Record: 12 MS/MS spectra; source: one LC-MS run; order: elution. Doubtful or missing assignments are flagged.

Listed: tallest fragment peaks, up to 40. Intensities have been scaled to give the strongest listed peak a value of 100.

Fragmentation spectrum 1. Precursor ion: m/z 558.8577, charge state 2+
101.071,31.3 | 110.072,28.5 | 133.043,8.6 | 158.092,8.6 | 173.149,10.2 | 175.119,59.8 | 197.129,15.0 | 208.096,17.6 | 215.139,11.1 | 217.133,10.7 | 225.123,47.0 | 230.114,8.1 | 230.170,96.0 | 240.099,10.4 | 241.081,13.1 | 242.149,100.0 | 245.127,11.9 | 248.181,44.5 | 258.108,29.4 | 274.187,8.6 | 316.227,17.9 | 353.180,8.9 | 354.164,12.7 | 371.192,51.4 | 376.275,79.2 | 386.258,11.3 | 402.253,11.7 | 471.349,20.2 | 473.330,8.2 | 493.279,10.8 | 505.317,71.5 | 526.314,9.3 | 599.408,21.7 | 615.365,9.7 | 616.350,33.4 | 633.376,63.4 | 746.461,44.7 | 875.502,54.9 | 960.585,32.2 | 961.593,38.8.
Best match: LK[TMT6plex]QPFVR 40%; or something unlisted 60%
Precursor neutral mass: 1115.701 Da
Fragment assignments: intact tag (230.170); y1+ (175.119); Imm-Q (101.071); b3+ (599.408); b2+ (471.349); y1-NH3+ (158.092); y2+ (274.187)

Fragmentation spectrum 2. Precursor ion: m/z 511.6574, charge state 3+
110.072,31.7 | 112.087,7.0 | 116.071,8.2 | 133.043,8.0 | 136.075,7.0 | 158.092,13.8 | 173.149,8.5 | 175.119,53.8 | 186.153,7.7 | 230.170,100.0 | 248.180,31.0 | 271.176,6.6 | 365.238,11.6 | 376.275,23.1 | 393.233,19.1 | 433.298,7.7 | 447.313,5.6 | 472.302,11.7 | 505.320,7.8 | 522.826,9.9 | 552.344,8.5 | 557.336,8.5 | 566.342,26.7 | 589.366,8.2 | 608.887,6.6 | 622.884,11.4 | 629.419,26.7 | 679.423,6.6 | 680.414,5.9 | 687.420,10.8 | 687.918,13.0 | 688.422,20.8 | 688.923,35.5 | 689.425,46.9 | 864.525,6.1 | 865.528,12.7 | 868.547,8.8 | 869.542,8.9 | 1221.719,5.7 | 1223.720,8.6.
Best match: [TMT6plex]-QK[TMT6plex]VETSILR with an M+1 precursor 98%
Modified residues: a TMT 6/10/11-plex tag on the N-terminus and a TMT 6/10/11-plex tag on K2; Share of listed intensity explained: 46%; Precursor neutral mass: 1531.950 Da (M+1 peak)
Fragment assignments: intact tag (230.170); y1+ (175.119); b6++ (566.342); K[TMT6plex]VET internal M+1 (688.422); y1-NH3+ (158.092); b4++ (472.302); b7++ (622.884); K[TMT6plex]VET internal (687.420); b5++ (522.826); b6-H2O++ (557.336); y5+ (589.366); precursor-H2O+++ (505.320); Imm-R-NH3 (112.087); y2-NH3+ (271.176); b8++ (679.423)

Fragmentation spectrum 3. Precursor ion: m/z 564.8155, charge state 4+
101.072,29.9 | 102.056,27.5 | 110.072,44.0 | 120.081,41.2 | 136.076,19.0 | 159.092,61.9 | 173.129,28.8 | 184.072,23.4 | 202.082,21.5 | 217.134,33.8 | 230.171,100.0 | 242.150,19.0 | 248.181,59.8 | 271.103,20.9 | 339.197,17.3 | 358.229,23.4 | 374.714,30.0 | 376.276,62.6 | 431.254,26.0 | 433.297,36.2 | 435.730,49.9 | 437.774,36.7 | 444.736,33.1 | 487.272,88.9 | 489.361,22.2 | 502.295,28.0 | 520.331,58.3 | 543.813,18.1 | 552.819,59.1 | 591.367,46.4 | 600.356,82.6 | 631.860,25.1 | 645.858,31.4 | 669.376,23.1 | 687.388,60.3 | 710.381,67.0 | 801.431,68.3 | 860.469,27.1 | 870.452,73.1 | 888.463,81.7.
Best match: [TMT6plex]-K[TMT6plex]TADETWEPFASGK[TMT6plex] with an M+2 precursor 99%
Modified residues: a TMT 6/10/11-plex tag on the N-terminus, a TMT 6/10/11-plex tag on K1 and a TMT 6/10/11-plex tag on K14; Share of listed intensity explained: 40%; Precursor neutral mass: 2255.233 Da (M+2 peak)
Fragment assignments: intact tag (230.171); b8++ (710.381); y1+ (376.276); Imm-W (159.092); b6++ (552.819); y3+ (520.331); y4+ (591.367); Imm-F (120.081); b4++ (437.774); y2+ (433.297); b7++ (645.858); b5++ (502.295); Imm-E (102.056); b6-H2O++ (543.813)

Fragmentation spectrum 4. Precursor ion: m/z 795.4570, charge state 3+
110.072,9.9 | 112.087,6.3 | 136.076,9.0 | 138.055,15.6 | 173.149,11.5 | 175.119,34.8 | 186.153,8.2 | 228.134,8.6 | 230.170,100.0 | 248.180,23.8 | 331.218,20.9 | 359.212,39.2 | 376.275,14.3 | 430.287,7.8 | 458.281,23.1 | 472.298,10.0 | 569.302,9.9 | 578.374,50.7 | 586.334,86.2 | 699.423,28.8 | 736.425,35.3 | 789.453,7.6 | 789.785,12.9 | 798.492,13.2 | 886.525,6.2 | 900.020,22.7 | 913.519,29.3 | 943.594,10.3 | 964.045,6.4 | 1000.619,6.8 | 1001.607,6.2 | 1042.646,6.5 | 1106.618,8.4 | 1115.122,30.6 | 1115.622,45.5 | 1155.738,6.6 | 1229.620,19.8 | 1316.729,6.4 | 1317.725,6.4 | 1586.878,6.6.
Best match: [TMT6plex]-EVQLVDSGGDLVK[TMT6plex]PGGSLR 75%; or something unlisted 25%
Precursor neutral mass: 2383.349 Da
Fragment assignments: intact tag (230.170); b3+ (586.334); y9++ (578.374); b1+ (359.212); y13++ (736.425); y1+ (175.119); b6+ (913.519); b4+ (699.423); b2+ (458.281); b13++ (900.020); a1+ (331.218); b10+ (1229.620); b5+ (798.492); precursor-NH3+++ (789.785); y7+ (943.594); y7++ (472.298); VQ internal (228.134); a2+ (430.287); precursor-H2O+++ (789.453); y14+ (1586.878); y9+ (1155.738); y17++ (964.045); Imm-R-NH3 (112.087)

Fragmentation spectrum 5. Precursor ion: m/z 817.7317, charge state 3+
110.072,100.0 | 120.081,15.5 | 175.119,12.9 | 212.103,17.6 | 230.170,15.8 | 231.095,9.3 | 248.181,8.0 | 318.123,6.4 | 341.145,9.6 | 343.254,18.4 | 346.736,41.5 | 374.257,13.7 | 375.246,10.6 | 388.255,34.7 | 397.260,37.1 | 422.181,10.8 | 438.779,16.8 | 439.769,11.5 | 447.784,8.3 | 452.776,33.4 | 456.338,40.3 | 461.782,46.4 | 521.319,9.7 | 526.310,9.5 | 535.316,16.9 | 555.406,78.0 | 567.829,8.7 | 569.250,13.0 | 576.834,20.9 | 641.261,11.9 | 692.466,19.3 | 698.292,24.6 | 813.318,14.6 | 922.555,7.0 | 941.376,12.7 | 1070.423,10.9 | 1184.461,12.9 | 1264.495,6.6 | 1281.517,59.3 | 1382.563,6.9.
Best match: [TMT6plex]-LLVHTEFTPNEQDEFSC[Carbamidomethyl]R 99%
Modified residues: a TMT 6/10/11-plex tag on the N-terminus and carbamidomethylation on C17; Precursor error: -0.3 ppm; Share of listed intensity explained: 90%; Precursor neutral mass: 2450.173 Da
Fragment assignments: Imm-H (110.072); b3+ (555.406); y10+ (1281.517); b6++ (461.782); b4++ (346.736); b2+ (456.338); b5++ (397.260); b5-H2O++ (388.255); b6-H2O++ (452.776); y5+ (698.292); b8-H2O++ (576.834); b4+ (692.466); b1+ (343.254); PN internal (212.103); b7++ (535.316); intact tag (230.170); Imm-F (120.081); y6+ (813.318); y4+ (569.250); y1+ (175.119); y9+ (1184.461); y7+ (941.376); y10++ (641.261); y8+ (1070.423); y3+ (422.181); PNE internal (341.145); b7-H2O++ (526.310); TE internal (231.095); b6+ (922.555); y11+ (1382.563); y10-NH3+ (1264.495); y2-NH3+ (318.123)

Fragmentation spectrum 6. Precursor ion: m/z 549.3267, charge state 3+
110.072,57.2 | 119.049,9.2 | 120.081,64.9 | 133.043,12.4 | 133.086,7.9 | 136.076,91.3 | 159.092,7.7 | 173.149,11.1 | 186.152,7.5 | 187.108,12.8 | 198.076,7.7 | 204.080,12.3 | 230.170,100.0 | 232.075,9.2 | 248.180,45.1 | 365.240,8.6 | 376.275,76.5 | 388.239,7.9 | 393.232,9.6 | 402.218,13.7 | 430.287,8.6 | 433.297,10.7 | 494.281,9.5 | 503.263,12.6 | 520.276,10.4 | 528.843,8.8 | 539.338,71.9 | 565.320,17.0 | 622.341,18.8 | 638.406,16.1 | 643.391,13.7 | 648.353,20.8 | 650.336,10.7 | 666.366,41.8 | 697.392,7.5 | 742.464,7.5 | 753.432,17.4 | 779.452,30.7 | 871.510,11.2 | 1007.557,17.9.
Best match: [TMT6plex]-YTATLLDVYK[TMT6plex] with an M+1 precursor 99%
Modified residues: a TMT 6/10/11-plex tag on the N-terminus and a TMT 6/10/11-plex tag on K10; Share of listed intensity explained: 57%; Precursor neutral mass: 1644.958 Da (M+1 peak)
Fragment assignments: intact tag (230.170); Imm-Y (136.076); y1+ (376.275); y2+ (539.338); b4+ (666.366); b5+ (779.452); b4-H2O+ (648.353); b7+ (1007.557); y4+ (753.432); b3+ (565.320); y3+ (638.406); b1+ (393.232); b2+ (494.281); a1+ (365.240)

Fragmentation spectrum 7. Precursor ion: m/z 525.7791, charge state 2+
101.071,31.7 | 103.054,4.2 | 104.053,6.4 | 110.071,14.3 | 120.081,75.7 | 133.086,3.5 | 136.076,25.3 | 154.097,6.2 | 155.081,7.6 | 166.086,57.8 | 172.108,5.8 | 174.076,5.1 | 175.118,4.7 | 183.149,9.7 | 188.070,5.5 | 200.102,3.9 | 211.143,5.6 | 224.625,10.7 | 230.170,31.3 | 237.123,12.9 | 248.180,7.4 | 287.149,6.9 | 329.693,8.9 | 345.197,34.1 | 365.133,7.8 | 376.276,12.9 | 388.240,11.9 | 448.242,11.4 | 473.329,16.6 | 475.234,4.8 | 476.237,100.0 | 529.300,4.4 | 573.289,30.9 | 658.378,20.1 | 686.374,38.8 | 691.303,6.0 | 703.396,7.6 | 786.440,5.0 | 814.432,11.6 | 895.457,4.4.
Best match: [TMT6plex]-DMPIQAF 98%
Modified residues: a TMT 6/10/11-plex tag on the N-terminus; Precursor error: +1.7 ppm; Share of listed intensity explained: 73%; Precursor neutral mass: 1049.544 Da
Fragment assignments: b2+ (476.237); Imm-F (120.081); y1+ (166.086); b4+ (686.374); b1+ (345.197); Imm-Q (101.071); intact tag (230.170); b3+ (573.289); a4+ (658.378); y2+ (237.123); b5+ (814.432); a2+ (448.242); PI-CO internal (183.149); Imm-M (104.053); QA-CO internal (172.108); PI internal (211.143); a5+ (786.440); QA internal (200.102)

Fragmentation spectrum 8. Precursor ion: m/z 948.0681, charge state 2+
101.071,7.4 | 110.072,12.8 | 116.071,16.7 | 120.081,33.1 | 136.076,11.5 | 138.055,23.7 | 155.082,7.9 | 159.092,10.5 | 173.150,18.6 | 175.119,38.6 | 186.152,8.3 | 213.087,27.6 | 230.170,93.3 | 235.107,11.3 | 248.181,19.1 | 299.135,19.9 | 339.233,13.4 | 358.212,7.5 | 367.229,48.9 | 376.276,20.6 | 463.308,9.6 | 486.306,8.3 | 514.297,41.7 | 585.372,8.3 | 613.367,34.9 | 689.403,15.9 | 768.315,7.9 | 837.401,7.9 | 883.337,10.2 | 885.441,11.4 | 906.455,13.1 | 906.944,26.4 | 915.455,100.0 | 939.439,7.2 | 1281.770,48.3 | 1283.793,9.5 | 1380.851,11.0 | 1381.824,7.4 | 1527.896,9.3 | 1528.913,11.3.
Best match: [TMT6plex]-HFVPGAPFLLQALVR with an M+1 precursor 70%; or something unlisted 30%
Precursor neutral mass: 1894.122 Da (M+1 peak)
Fragment assignments: intact tag (230.170); b1+ (367.229); y12+ (1281.770); b2+ (514.297); y1+ (175.119); b3+ (613.367); Imm-F (120.081); a1+ (339.233); Imm-H (110.072); y14+ (1527.896); a2+ (486.306); a3+ (585.372); PFL internal (358.212); Imm-Q (101.071)

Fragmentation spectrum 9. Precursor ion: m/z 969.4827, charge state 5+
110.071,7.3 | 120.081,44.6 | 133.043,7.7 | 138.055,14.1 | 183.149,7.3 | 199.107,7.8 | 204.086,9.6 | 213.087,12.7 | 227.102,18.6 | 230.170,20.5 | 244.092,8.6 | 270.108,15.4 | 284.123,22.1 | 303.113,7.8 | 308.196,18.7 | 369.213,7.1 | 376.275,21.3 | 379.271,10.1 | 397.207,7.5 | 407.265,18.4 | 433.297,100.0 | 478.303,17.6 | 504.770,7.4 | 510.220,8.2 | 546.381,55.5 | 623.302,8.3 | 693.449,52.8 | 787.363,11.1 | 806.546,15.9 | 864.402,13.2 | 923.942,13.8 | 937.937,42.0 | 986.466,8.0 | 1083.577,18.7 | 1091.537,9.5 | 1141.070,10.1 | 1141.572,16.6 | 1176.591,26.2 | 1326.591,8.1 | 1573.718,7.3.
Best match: NEC[Carbamidomethyl]FLAHK[TMT6plex]DDNPGFPPLVAPEPDALC[Carbamidomethyl]AAFQDNEQLFLGK[TMT6plex] 90%
Modified residues: carbamidomethylation on C3, a TMT 6/10/11-plex tag on K8, carbamidomethylation on C26 and a TMT 6/10/11-plex tag on K39; Precursor error: -1.2 ppm; Share of listed intensity explained: 83%; Precursor neutral mass: 4842.377 Da
Fragment assignments: y2+ (433.297); y3+ (546.381); y4+ (693.449); Imm-F (120.081); b14++ (937.937); b19++ (1176.591); PDA internal (284.123); y1+ (376.275); intact tag (230.170); PPL internal (308.196); PE internal (227.102); PPLV internal (407.265); PPLVA internal (478.303); b18++ M+1 (1141.572); b13++ (864.402); PD internal (213.087); b11++ (787.363); b18++ (1141.070); b17++ (1091.537); b2+ (244.092); PEPDAL internal (623.302); PEPDA internal (510.220); b15++ (986.466); PE-CO internal (199.107); C[Carbamidomethyl]AA internal (303.113); Imm-C(cam) (133.043); VAPE internal (397.207); Imm-H (110.071); b11+ (1573.718)

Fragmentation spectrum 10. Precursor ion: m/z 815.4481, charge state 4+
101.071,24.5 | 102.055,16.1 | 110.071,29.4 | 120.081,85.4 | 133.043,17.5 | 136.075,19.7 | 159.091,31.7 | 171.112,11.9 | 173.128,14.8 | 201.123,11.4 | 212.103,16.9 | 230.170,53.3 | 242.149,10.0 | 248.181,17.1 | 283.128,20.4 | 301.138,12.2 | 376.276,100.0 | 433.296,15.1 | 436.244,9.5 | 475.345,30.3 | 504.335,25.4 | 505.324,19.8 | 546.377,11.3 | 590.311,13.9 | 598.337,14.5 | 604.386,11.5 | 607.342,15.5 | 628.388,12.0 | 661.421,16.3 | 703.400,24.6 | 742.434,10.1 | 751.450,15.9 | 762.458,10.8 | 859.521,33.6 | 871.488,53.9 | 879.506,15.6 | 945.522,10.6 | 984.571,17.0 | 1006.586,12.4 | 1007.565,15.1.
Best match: [TMT6plex]-PLSTWGLQTVEALTFQHNFPTWVK[TMT6plex] 90%
Modified residues: a TMT 6/10/11-plex tag on the N-terminus and a TMT 6/10/11-plex tag on K24; Precursor error: -0.3 ppm; Share of listed intensity explained: 62%; Precursor neutral mass: 3257.763 Da
Fragment assignments: y1+ (376.276); Imm-F (120.081); b6+ (871.488); intact tag (230.170); y5+ (859.521); Imm-W (159.091); y2+ (475.345); Imm-H (110.071); Imm-Q (101.071); b7+ (984.571); y3+ (661.421); Imm-E (102.055); LS-CO internal (173.128); y6+ (1006.586); b4+ (628.388); GL internal (171.112); LS internal (201.123); LQ internal (242.149)

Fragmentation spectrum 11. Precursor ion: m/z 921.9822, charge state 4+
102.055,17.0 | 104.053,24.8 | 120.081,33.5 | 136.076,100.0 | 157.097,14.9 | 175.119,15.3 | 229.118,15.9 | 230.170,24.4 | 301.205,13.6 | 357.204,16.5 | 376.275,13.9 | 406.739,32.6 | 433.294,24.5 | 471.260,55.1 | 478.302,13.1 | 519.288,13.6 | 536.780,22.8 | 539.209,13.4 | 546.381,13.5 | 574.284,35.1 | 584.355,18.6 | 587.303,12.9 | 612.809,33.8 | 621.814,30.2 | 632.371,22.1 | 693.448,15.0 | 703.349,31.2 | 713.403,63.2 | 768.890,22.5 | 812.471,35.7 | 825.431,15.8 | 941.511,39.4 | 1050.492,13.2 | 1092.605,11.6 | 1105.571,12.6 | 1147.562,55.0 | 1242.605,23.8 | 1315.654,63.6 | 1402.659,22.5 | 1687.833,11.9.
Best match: [TMT6plex]-APSVEVEMTSYLLLAYLTASPAPSSEDLSVASR with an M+1 precursor 90%
Modified residues: a TMT 6/10/11-plex tag on the N-terminus; Share of listed intensity explained: 59%; Precursor neutral mass: 3683.900 Da (M+1 peak)
Fragment assignments: Imm-Y (136.076); y13+ (1315.654); b5+ (713.403); y11+ (1147.562); b7+ (941.511); b6+ (812.471); y11++ (574.284); Imm-M (104.053); intact tag (230.170); b10-H2O+ (1242.605); y14+ (1402.659); y6+ (632.371); b4+ (584.355); Imm-E (102.055); VE internal (229.118); y1+ (175.119); b1+ (301.205); y5+ (519.288); y10+ (1050.492); y17+ (1687.833)

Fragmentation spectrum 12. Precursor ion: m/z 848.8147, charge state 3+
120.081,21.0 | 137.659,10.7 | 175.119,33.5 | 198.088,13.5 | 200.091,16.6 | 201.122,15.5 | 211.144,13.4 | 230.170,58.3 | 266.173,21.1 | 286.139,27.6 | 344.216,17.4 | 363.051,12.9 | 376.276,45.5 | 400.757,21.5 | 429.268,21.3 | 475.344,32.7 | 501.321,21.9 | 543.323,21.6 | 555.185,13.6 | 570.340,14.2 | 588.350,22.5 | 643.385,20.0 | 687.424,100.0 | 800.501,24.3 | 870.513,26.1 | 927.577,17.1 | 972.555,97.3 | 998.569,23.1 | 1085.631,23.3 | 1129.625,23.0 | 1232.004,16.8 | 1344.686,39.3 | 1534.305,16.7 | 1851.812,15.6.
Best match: [TMT6plex]-ASISVLGDILGSAMQNIQNLLR with an M+2 precursor 99%
Modified residues: a TMT 6/10/11-plex tag on the N-terminus; Share of listed intensity explained: 62%; Precursor neutral mass: 2543.422 Da (M+2 peak)
Fragment assignments: b5+ (687.424); b8+ (972.555); intact tag (230.170); y12+ (1344.686); y1+ (175.119); LGD internal (286.139); y7+ (870.513); b6+ (800.501); b9+ (1085.631); y8+ (998.569); y9+ (1129.625); b4+ (588.350); b3+ (501.321); y5+ (643.385); SI internal (201.122); b4-H2O+ (570.340)

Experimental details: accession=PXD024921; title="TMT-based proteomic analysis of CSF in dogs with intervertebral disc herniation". This one is from Canis lupus familiaris. Conditions of this sample: material: cerebrospinal fluid; multiplexed groups: intervertebral disc herniation and healthy control, with pooled internal standard. The digest was prepared with trypsin. The instrument in this experiment was Q Exactive Plus.